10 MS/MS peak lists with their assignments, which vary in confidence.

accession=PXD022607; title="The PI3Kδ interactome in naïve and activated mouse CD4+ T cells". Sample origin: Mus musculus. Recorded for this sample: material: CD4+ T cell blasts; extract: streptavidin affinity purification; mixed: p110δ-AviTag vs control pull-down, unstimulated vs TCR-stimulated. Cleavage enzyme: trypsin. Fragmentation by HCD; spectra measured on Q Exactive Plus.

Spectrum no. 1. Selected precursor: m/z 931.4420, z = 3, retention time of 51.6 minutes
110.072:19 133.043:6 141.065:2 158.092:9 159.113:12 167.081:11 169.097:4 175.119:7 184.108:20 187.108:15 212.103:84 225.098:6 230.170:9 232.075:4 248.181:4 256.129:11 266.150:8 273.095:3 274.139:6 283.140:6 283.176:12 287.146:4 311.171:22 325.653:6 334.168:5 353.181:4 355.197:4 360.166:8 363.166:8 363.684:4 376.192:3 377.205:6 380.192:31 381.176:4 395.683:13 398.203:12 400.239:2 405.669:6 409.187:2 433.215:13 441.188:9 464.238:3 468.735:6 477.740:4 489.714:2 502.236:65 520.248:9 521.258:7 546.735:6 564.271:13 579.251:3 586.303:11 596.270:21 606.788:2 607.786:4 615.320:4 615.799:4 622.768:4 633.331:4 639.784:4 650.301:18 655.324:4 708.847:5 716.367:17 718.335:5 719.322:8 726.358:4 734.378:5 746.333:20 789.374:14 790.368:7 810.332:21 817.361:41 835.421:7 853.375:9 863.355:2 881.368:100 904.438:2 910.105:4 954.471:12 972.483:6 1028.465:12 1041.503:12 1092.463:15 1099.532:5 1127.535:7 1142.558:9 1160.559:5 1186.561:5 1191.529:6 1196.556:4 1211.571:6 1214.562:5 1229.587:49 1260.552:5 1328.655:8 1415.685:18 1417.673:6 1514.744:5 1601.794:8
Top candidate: unassigned

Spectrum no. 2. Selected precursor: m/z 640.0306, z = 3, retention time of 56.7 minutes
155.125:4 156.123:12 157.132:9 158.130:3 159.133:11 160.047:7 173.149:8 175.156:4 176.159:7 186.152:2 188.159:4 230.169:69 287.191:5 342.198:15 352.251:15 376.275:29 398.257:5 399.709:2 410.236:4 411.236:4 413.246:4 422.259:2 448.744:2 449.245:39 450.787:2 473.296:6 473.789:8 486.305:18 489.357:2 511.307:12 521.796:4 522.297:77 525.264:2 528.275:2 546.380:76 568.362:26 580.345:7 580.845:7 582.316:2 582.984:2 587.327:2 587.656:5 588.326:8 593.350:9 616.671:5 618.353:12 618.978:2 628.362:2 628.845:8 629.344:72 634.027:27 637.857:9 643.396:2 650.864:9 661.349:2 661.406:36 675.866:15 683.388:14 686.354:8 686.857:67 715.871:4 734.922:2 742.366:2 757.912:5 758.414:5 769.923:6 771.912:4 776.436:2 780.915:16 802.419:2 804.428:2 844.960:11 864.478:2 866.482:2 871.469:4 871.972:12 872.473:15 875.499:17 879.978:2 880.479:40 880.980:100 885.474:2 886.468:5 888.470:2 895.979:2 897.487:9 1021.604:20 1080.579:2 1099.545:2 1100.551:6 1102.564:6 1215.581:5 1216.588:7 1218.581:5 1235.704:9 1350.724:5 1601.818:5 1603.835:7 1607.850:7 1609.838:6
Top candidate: [TMT6plex]-GYVK[TMT6plex]DVDDGLK[TMT6plex], carrying a sodium ion in place of a proton (+21.982 Da) at an undetermined site
Match confidence: 0.90
Competing matches: none close
Fragment assignments: y(1) = 376.275; y(2) = 489.357; y(3) = 546.380; y(4) = 683.388; y(4)(2+) = 342.198; y(5)(2+) = 399.709; y(6) = 897.487; y(6)(2+) = 449.245; y(9)(2+) = 734.922; b(1) = 287.191; b(5) = 1021.604; b(5)(2+) = 511.307; b(7) = 1235.704; b(7)(2+) = 618.353; b(8)(2+) = 686.857; b(10)(2+) = 771.912; a(2) = 422.259; p-18(3+) = 634.027; cleaved tag = 230.169

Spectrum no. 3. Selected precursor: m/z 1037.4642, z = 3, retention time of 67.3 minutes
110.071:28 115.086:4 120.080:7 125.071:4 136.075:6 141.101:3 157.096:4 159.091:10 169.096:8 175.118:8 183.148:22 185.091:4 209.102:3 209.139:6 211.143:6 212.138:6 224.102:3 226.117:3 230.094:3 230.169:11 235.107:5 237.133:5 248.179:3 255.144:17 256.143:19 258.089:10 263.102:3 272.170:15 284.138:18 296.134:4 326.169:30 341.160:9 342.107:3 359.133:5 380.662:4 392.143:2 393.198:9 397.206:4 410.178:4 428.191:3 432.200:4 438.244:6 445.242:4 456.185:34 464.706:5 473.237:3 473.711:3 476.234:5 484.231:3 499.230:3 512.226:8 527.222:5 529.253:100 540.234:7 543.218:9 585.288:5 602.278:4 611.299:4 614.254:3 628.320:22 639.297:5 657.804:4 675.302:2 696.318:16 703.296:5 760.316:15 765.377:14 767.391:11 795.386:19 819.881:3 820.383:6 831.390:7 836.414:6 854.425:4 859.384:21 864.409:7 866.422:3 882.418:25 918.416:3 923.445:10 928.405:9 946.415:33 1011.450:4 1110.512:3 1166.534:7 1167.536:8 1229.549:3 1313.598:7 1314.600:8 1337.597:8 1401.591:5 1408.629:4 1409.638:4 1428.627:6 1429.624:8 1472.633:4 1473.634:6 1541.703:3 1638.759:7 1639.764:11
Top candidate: [TMT6plex]-M[Dioxidation]M[Oxidation]YGVSPWGDAPIDFENSAHVPC[Carbamidomethyl]PR
Match confidence: 0.90
Competing matches: none close
Calculated monoisotopic mass: 3109.3935 Da
Fragment assignments: y(1) = 175.118; y(2) = 272.170; y(3) = 432.200; y(4) = 529.253; y(5) = 628.320; y(6) = 765.377; y(7) = 836.414; y(8) = 923.445; y(10) = 1166.534; y(11) = 1313.598; y(12) = 1428.627; y(13) = 1541.703; y(14) = 1638.759; y(14)(2+) = 819.881; b(1) = 393.198; b(2) = 540.234; b(3) = 703.296; b(4) = 760.316; b(5) = 859.384; b(6) = 946.415; b(8) = 1229.549; b(10) = 1401.591; b(11) = 1472.633; y(2)-17 = 255.144; y(4)-17 = 512.226; y(5)-17 = 611.299; y(21)-17(2+) = 1167.536; b(2)-64 = 476.234; b(3)-64 = 639.297; b(4)-64 = 696.318; b(5)-64 = 795.386; b(6)-64 = 882.418; b(6)-18 = 928.405; b(10)-64 = 1337.597; b(11)-64 = 1408.629; a(3) = 675.302; a(5) = 831.390; a(6) = 918.416; int AP-28 = 141.101; int GV = 157.096; int AP = 169.096; int PI-28 = 183.148; int SP = 185.091; int AH = 209.102; int HV-28 = 209.139; int PI = 211.143; int PC[Carbamidomethyl]-28 = 230.094; int DF-28 = 235.107; int HV = 237.133; int PW-28 = 256.143; int PC[Carbamidomethyl] = 258.089; int DF = 263.102; int PW = 284.138; int SAH = 296.134; int PID = 326.169; int PWG = 341.160; int WGD = 359.133; int DFE = 392.143; int DAPI = 397.206; int NSAH = 410.178; int SPWG = 428.191; int PWGD = 456.185; int PIDF = 473.237; int PWGDA = 527.222; int PIDFE = 602.278; imm(H) = 110.071; imm(F) = 120.080; imm(Y) = 136.075; imm(W) = 159.091; cleaved tag = 230.169; y(11) iso1 = 1314.600; b(11)-64 iso1 = 1409.638; y(12) iso1 = 1429.624; b(11) iso1 = 1473.634; y(14) iso1 = 1639.764

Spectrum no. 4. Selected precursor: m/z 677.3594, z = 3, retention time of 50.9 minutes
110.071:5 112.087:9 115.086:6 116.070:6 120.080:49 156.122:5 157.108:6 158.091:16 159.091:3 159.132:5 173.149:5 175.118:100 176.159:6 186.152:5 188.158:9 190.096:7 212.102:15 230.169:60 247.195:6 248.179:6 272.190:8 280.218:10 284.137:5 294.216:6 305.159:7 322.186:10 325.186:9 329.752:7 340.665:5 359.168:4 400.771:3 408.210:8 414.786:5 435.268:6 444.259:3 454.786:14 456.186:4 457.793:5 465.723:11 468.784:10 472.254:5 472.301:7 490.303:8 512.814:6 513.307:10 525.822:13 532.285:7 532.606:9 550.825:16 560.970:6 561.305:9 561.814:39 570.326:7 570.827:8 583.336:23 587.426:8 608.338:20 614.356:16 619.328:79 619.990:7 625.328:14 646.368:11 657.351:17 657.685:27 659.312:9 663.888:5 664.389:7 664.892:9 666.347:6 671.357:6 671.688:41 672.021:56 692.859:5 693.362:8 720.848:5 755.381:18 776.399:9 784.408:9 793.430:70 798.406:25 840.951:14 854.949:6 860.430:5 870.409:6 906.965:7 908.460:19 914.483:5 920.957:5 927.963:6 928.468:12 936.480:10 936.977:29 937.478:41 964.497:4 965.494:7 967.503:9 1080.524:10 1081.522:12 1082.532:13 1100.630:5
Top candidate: [TMT6plex]-K[TMT6plex]VNNADDFPNLFR, carrying a sodium ion in place of a proton (+21.982 Da) at an undetermined site
Match confidence: 0.90
Competing matches: none close
Fragment assignments: y(1) = 175.118; y(2) = 322.186; y(3) = 435.268; y(5) = 646.368; y(6) = 793.430; y(7)(2+) = 465.723; b(1) = 587.426; b(1)(2+) = 294.216; b(3)(2+) = 400.771; b(4)(2+) = 457.793; b(6)(2+) = 550.825; b(7)(2+) = 619.328; b(8)(2+) = 692.859; b(10)(2+) = 798.406; b(11)(2+) = 854.949; y(1)-18 = 157.108; y(1)-17 = 158.091; y(2)-17 = 305.159; y(4)-17 = 532.285; y(6)-17 = 776.399; p-18(3+) = 671.357; p-17(3+) = 671.688; int PNL = 325.186; int FPN = 359.168; int FPNL = 472.254; imm(R-17) = 112.087; imm(F) = 120.080; cleaved tag = 230.169; p-17(3+) iso1 = 672.021; b(8)(2+) iso1 = 693.362

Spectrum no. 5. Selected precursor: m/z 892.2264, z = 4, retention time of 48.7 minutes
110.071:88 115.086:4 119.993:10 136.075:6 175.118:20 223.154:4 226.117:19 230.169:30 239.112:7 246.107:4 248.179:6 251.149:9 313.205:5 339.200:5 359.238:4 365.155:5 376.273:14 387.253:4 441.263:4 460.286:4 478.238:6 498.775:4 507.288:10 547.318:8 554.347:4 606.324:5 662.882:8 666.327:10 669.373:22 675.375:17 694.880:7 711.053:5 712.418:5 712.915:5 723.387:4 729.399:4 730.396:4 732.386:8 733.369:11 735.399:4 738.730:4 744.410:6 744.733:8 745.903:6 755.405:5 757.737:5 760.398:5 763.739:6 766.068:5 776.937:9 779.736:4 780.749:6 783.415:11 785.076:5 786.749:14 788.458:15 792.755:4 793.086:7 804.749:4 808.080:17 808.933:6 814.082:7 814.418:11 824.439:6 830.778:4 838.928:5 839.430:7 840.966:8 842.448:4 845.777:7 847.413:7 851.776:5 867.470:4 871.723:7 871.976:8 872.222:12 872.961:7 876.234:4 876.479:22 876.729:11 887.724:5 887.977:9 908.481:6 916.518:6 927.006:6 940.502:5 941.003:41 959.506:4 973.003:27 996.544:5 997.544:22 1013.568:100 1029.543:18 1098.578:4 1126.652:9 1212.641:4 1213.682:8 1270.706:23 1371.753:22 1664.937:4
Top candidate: [TMT6plex]-M[Oxidation]QLDNPSK[TMT6plex]VQ[Deamidated]QAELHTGSLPQIQSTALR
Match confidence: 0.90
Competing matches: [TMT6plex]-M[Oxidation]QLDNPSK[TMT6plex]VQQ[Deamidated]AELHTGSLPQIQSTALR (0.10)
Localization is not certain.
Calculated monoisotopic mass: 3564.8976 Da
Fragment assignments (first sequence): y(1) = 175.118; y(3) = 359.238; y(4) = 460.286; y(5) = 547.318; y(6) = 675.375; y(7) = 788.458; y(8) = 916.518; y(9) = 1013.568; y(9)(2+) = 507.288; y(10) = 1126.652; y(11) = 1213.682; y(12) = 1270.706; y(13) = 1371.753; b(4) = 733.369; b(5) = 847.413; b(8)(2+) = 694.880; b(9)(2+) = 744.410; b(10)(2+) = 808.933; b(11)(2+) = 872.961; b(12)(2+) = 908.481; b(13)(2+) = 973.003; b(14)(2+) = 1029.543; b(15)(3+) = 732.386; b(16)(3+) = 766.068; b(17)(3+) = 785.076; b(18)(3+) = 814.082; b(19)(3+) = 851.776; y(9)-17 = 996.544; y(9)-17(2+) = 498.775; y(14)-18(2+) = 745.903; b(2)-64 = 441.263; b(3)-64 = 554.347; b(4)-64 = 669.373; b(5)-64 = 783.415; p-18(4+) = 887.724; p-17(4+) = 887.977; int LH-28 = 223.154; int PQ = 226.117; int HT = 239.112; int TGS = 246.107; int LH = 251.149; int LPQ = 339.200; imm(H) = 110.071; cleaved tag = 230.169; b(18)(3+) iso1 = 814.418

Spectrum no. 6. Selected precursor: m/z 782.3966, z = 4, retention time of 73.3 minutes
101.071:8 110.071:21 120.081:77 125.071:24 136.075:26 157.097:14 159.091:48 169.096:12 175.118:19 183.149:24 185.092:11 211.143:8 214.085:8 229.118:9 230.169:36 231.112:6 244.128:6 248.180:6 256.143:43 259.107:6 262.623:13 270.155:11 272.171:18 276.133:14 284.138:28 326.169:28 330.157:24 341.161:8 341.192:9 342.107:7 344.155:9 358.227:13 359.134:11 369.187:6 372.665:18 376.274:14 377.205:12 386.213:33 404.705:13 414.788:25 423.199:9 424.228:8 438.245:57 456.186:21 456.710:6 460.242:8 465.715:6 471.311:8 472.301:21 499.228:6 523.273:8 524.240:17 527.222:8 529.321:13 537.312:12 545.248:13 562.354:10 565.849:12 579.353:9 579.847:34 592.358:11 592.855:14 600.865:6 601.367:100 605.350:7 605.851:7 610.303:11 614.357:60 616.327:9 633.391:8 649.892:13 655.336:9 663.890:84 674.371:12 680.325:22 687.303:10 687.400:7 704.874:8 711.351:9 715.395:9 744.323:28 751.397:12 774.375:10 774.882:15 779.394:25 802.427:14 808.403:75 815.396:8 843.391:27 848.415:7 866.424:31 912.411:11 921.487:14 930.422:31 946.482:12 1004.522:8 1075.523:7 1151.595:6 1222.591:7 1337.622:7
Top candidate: [TMT6plex]-QLK[TMT6plex]DNTC[Trioxidation]VVEFQFM[Oxidation]LPTSHPNR
Match confidence: 0.90
Competing matches: none close
Calculated monoisotopic mass: 3125.5680 Da
Fragment assignments: y(1) = 175.118; y(3) = 386.213; y(4) = 523.273; y(5) = 610.303; y(6) = 711.351; y(7) = 808.403; y(7)(2+) = 404.705; y(8) = 921.487; b(1) = 358.227; b(2) = 471.311; b(3)(2+) = 414.788; b(4)(2+) = 472.301; b(5)(2+) = 529.321; b(6)(2+) = 579.847; b(8)(2+) = 704.874; y(3)-17 = 369.187; y(9)-64 = 1004.522; y(10)-64 = 1151.595; int FQF = 423.199; imm(Q) = 101.071; imm(H) = 110.071; imm(F) = 120.081; cleaved tag = 230.169

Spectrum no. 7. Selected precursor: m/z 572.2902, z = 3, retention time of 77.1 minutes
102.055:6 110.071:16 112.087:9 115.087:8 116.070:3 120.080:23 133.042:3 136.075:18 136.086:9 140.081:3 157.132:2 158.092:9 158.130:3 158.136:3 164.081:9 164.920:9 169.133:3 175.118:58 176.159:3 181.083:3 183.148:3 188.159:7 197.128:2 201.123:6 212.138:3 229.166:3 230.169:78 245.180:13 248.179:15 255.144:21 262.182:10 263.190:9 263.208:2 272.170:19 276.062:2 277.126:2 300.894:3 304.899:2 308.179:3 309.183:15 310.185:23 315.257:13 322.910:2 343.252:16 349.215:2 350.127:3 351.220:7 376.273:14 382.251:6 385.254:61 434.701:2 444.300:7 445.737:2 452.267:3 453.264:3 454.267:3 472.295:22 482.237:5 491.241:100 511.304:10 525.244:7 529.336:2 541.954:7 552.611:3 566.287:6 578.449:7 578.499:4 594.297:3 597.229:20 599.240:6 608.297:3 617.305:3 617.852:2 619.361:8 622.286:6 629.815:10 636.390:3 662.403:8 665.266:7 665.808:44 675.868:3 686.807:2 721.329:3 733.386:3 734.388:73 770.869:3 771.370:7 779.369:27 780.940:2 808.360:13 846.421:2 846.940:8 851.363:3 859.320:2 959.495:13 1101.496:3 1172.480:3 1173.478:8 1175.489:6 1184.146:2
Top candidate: [TMT6plex]-LEFDISVC[Carbamidomethyl]DLPR + a sodium ion in place of a proton (+21.982 Da) (site open)
Match confidence: 0.90
Competing matches: none close
Fragment assignments: y(1) = 175.118; y(2) = 272.170; y(3) = 385.254; y(7)(2+) = 434.701; y(8)(2+) = 491.241; y(10)(2+) = 622.286; y(11)(2+) = 686.807; b(1) = 343.252; b(2) = 472.295; b(3) = 619.361; b(4) = 734.388; y(1)-17 = 158.092; y(2)-17 = 255.144; y(5)-17 = 665.266; y(7)-17 = 851.363; y(8)-18(2+) = 482.237; a(1) = 315.257; a(2) = 444.300; p-18(3+) = 566.287; int IS = 201.123; imm(E) = 102.055; imm(R-17) = 112.087; imm(F) = 120.080; imm(C(cam)) = 133.042; cleaved tag = 230.169

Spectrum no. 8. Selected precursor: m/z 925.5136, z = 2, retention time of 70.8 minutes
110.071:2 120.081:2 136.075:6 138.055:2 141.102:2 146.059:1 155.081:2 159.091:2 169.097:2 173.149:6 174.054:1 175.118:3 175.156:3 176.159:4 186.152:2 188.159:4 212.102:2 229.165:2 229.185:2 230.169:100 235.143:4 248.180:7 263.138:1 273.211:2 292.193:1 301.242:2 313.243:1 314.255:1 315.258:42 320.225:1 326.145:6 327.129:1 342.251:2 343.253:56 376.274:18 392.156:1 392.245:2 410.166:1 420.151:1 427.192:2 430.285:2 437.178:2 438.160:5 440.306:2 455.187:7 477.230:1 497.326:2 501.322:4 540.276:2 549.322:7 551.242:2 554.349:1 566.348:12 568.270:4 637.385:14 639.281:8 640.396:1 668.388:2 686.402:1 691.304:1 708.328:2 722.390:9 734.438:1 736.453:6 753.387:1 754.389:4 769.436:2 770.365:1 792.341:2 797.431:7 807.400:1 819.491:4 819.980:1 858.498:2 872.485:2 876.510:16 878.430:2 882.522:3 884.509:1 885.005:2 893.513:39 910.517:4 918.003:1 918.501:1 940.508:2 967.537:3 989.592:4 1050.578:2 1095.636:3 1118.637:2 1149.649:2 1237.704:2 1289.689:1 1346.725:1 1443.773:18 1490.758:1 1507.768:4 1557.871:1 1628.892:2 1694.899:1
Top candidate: [TMT6plex]-LPGGNEIGM[Oxidation]VAW[Trp->Kynurenin]K[TMT6plex]
Match confidence: 0.90
Competing matches: none close
Calculated monoisotopic mass: 1849.0174 Da
Fragment assignments: y(1) = 376.274; y(2) = 566.348; y(3) = 637.385; y(4) = 736.453; y(6) = 940.508; y(12) = 1507.768; y(12)(2+) = 754.389; b(1) = 343.253; b(2) = 440.306; b(3) = 497.326; b(4) = 554.349; b(5) = 668.388; b(6) = 797.431; b(7) = 910.517; b(8) = 967.537; y(2)-17 = 549.322; y(5)-64 = 819.491; y(6)-64 = 876.510; y(7)-64 = 989.592; y(8)-64 = 1118.637; y(11)-64 = 1346.725; y(12)-64 = 1443.773; y(12)-17 = 1490.758; y(12)-64(2+) = 722.390; b(9)-64 = 1050.578; b(10)-64 = 1149.649; a(1) = 315.258; a(5) = 640.396; a(6) = 769.436; a(7) = 882.522; p-64(2+) = 893.513; int PGG = 212.102; int PGGN = 326.145; int PGGNE = 455.187; int PGGNEI = 568.270; imm(W) = 159.091; cleaved tag = 230.169

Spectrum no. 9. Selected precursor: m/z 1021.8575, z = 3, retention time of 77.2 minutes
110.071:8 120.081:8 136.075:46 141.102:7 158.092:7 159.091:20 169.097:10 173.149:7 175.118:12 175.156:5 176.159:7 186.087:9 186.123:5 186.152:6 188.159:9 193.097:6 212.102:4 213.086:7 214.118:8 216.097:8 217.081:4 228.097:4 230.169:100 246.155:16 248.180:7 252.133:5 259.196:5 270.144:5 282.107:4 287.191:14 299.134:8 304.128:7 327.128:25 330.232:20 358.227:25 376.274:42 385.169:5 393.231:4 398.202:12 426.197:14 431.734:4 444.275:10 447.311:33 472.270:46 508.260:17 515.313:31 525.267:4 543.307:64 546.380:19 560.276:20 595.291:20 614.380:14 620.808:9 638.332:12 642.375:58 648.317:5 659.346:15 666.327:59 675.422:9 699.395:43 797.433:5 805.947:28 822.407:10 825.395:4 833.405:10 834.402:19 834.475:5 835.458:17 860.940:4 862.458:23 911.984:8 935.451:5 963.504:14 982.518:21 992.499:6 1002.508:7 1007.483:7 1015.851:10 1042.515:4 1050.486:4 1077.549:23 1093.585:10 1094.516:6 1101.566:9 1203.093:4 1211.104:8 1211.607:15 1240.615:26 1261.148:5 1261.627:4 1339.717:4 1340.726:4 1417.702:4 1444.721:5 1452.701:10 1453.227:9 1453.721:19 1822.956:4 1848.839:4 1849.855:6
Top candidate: [TMT6plex]-GANAVGYTNYPDNVVFK[Acetyl]FC[Carbamidomethyl]EVAK[TMT6plex]
Match confidence: 0.60
Competing matches: none close
Fragment assignments: y(1) = 376.274; y(2) = 447.311; y(3) = 546.380; y(4) = 675.422; y(5) = 835.458; y(6) = 982.518; y(18)(2+) = 1211.607; b(1) = 287.191; b(2) = 358.227; b(3) = 472.270; b(4) = 543.307; b(5) = 642.375; b(6) = 699.395; b(7) = 862.458; b(8) = 963.504; b(9) = 1077.549; b(10) = 1240.615; b(12) = 1452.701; y(11)-18(2+) = 797.433; y(15)-17(2+) = 1042.515; y(18)-17(2+) = 1203.093; a(1) = 259.196; a(2) = 330.232; a(3) = 444.275; a(4) = 515.313; a(5) = 614.380; p-18(3+) = 1015.851; int AN-28 = 158.092; int AN = 186.087; int NV-28 = 186.123; int PD = 213.086; int NV = 214.118; int TN = 216.097; int PDN = 327.128; int PDNV = 426.197; int PDNVV = 525.267; imm(F) = 120.081; imm(Y) = 136.075; cleaved tag = 230.169

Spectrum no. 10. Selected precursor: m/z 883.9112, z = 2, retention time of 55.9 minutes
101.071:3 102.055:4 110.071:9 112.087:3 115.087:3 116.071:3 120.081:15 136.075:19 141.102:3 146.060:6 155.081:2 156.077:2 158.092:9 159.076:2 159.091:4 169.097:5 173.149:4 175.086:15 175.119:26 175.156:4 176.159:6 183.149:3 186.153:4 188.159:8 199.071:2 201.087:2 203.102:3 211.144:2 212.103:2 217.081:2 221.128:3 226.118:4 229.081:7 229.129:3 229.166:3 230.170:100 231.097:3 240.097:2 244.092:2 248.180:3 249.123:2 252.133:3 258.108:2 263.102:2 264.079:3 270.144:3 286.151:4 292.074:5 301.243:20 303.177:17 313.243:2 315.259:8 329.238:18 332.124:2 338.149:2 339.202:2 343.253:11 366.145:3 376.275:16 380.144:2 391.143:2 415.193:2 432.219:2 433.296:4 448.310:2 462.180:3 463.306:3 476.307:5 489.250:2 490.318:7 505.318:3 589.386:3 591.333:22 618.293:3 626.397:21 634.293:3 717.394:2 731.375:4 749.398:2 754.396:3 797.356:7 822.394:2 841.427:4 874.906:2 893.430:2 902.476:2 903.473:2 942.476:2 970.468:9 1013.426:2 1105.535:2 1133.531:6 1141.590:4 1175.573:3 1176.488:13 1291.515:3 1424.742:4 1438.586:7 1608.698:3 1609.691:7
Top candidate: [TMT6plex]-VFDYSEYW[Oxidation]EGAR
Match confidence: 0.90
Competing matches: none close
Calculated monoisotopic mass: 1765.8151 Da
Fragment assignments: y(1) = 175.119; y(3) = 303.177; y(4) = 432.219; y(5) = 634.293; y(6) = 797.356; y(8) = 1013.426; y(9) = 1176.488; y(10) = 1291.515; y(11) = 1438.586; b(1) = 329.238; b(2) = 476.307; b(3) = 591.333; b(4) = 754.396; b(5) = 841.427; b(6) = 970.468; b(7) = 1133.531; y(1)-17 = 158.092; y(2)-17 = 229.129; y(3)-17 = 286.151; y(4)-17 = 415.193; a(1) = 301.243; a(2) = 448.310; a(6) = 942.476; a(7) = 1105.535; p-18(2+) = 874.906; int EGA-18 = 240.097; int EGA = 258.108; int YSE = 380.144; imm(E) = 102.055; imm(R-17) = 112.087; imm(F) = 120.081; imm(Y) = 136.075; imm(W) = 159.091; cleaved tag = 230.170